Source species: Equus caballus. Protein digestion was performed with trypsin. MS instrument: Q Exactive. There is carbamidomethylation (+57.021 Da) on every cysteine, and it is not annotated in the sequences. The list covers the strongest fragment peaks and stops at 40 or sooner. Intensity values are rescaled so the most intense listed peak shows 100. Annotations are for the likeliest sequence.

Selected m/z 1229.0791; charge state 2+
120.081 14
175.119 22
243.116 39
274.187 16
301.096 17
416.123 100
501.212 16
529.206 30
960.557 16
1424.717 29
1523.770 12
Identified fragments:
175.119: y1 +R
274.187: y2 +V
960.557: y8
1424.717: y12
1523.770: y13 +V
301.096: b2 +[Delta:H(2)C(2)]-NC
416.123: b3 +D
529.206: b4 +L
501.212: a4
120.081: immonium F
Candidate: [Delta:H(2)C(2)]-NCDLFEEVGEYDFQNALIVR
Probability correct: 0.40
Alternatives: none close
Neutral mass: 2456.144 Da